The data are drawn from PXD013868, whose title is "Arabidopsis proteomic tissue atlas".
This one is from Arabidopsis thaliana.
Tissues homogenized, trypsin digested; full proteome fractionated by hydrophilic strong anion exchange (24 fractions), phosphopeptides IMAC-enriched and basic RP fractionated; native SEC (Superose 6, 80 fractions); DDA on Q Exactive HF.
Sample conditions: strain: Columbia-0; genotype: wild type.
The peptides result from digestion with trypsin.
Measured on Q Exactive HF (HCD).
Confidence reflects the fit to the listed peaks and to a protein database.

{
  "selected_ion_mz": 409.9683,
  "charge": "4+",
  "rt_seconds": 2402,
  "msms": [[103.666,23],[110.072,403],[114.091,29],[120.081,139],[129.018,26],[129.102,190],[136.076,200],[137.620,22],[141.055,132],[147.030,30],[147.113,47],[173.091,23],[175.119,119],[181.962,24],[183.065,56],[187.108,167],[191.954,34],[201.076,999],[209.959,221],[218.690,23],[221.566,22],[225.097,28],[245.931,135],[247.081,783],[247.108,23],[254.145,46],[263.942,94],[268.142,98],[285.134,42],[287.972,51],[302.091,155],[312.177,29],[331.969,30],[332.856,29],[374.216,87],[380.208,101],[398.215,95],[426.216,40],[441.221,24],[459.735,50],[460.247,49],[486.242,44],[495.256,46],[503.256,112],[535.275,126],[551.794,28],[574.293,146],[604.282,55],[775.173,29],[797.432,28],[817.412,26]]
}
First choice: HFLHLATDKAEQAR
Match confidence: confident
Modifications: none | Molecular formula: C72H113N23O21 | Monoisotopic mass: 1635.8481 Da | Bond coverage: 10 of 13 | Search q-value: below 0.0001 | Neutral mass: 1635.844 Da | Residues whose order the peaks leave open: H1-F2, D8-K9, Q12-A13
What each peak is: imm(H) (110.072); imm(F) (120.081); y1 (175.119); b4^2 (268.142); b2 (285.134); y3 (374.216); b3-18 (380.208); b3 (398.215); y8^2 (459.735); y9-18^2 (486.242); y9^2 (495.256); y4 (503.256); b4 (535.275); y10^2 (551.794); y5 (574.293); y7 (817.412)